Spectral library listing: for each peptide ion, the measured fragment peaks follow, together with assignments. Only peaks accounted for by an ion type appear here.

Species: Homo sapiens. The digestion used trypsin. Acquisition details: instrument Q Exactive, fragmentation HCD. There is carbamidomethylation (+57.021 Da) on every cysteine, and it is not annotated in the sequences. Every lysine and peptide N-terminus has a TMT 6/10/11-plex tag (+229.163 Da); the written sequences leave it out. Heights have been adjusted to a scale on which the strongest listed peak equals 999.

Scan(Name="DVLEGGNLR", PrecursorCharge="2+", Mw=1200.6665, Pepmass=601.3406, masses=[158.093, 175.119, 229.093, 230.170, 271.177, 288.203, 342.177, 345.197, 358.135, 385.219, 416.272, 444.266, 499.262, 516.290, 557.351, 628.301, 645.333, 658.397, 686.393, 743.413, 758.415, 800.434, 857.485, 886.485, 914.480], heights=[253, 889, 71, 979, 59, 80, 54, 999, 42, 141, 208, 809, 67, 712, 524, 46, 272, 173, 486, 139, 266, 351, 808, 202, 550], assignment=["y1-NH3", "y1", "int. GGN", "tag ion", "y2-NH3", "y2", "int. GGNL", "b1", "int. EGGN", "y3-NH3", "a2", "b2", "y5-NH3", "y5", "b3", "y6-NH3", "y6", "a4", "b4", "b5", "y7", "b6", "y8", "a7", "b7"])
Assignment confidence: 99%

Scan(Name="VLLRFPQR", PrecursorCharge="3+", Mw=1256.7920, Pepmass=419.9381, masses=[120.081, 158.092, 175.119, 200.619, 226.118, 230.170, 286.151, 301.244, 303.177, 329.239, 356.257, 382.220, 383.203, 400.230, 429.792, 430.294, 442.322, 465.289, 530.272, 542.347, 547.298, 555.406, 686.376, 694.482, 799.458, 912.540], heights=[834, 204, 996, 85, 88, 697, 61, 282, 82, 738, 688, 70, 178, 797, 174, 176, 999, 139, 49, 56, 400, 296, 109, 401, 177, 160], assignment=["immonium F", "y1-NH3", "y1", "y3²⁺", "int. PQ", "tag ion", "y2-NH3", "a1", "y2", "b1", "b4²⁺", "y3-H2O", "y3-NH3", "y3", "b5²⁺", "b5²⁺+i", "b2", "y7²⁺", "y4-NH3", "b7²⁺", "y4", "b3", "y5-NH3", "b4-NH3", "y6-NH3", "y7-NH3"])
Assignment confidence: 99%

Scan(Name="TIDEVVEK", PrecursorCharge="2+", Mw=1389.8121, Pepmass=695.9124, masses=[230.170, 303.223, 331.218, 344.145, 358.161, 376.275, 416.307, 444.302, 505.317, 559.328, 604.386, 660.376, 686.909, 688.370, 703.457, 759.446, 787.439, 814.486, 832.498, 868.497, 886.507, 947.523, 1015.548, 1060.603], heights=[999, 179, 352, 31, 23, 511, 81, 122, 313, 669, 305, 85, 85, 430, 134, 101, 398, 26, 272, 21, 191, 169, 135, 177], assignment=["tag ion", "a1", "b1", "int. DEV", "int. IDE", "y1", "a2", "b2", "y2", "b3", "y3", "a4", "p-H2O²⁺", "b4", "y4", "a5", "b5", "y5-H2O", "y5", "b6-H2O", "b6", "y6", "b7", "y7"])
Assignment confidence: 99%

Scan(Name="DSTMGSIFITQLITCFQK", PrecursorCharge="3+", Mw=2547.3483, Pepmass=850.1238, masses=[120.081, 133.043, 197.129, 215.140, 230.114, 230.170, 233.165, 261.161, 262.086, 343.198, 344.198, 362.209, 376.276, 432.229, 504.336, 533.278, 651.404, 664.320, 721.340, 780.376, 790.362, 808.372, 811.438, 893.460, 903.446, 912.483, 921.457, 1025.567, 1068.527, 1138.651, 1181.611], heights=[563, 21, 69, 73, 202, 347, 117, 65, 29, 64, 192, 37, 515, 41, 458, 66, 408, 59, 216, 154, 495, 834, 326, 153, 315, 574, 999, 281, 700, 64, 155], assignment=["immonium F", "immonium C(cam)", "int. IT-H2O", "int. IT", "int. TQ", "tag ion", "int. IF-CO", "int. IF", "int. TC", "int. ITQ", "int. FIT-H2O", "int. FIT", "y1", "b2", "y2", "b3", "y3", "b4", "b5", "a6", "b6-H2O", "b6", "y4", "a7", "b7-H2O", "y5", "b7", "y6", "b8", "y7", "b9"])
Assignment confidence: 99%

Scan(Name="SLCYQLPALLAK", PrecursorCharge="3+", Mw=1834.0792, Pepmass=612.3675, masses=[133.043, 136.076, 141.102, 169.097, 230.170, 282.181, 292.129, 317.202, 376.275, 395.265, 402.292, 430.286, 447.313, 560.397, 562.324, 590.317, 673.481, 725.385, 744.518, 753.380, 841.571, 853.442, 881.439, 966.526, 994.523, 1162.612], heights=[43, 634, 192, 451, 497, 286, 88, 118, 962, 49, 60, 245, 999, 582, 127, 857, 242, 158, 147, 366, 371, 171, 780, 51, 268, 45], assignment=["immonium C(cam)", "immonium Y", "int. PA-CO", "int. PA", "tag ion", "int. LPA", "int. YQ", "b1", "y1", "int. LPAL", "a2", "b2", "y2", "y3", "a3", "b3", "y4", "a4", "y5", "b4", "y6", "a5", "b5", "a6", "b6", "b8"])
Assignment confidence: 99%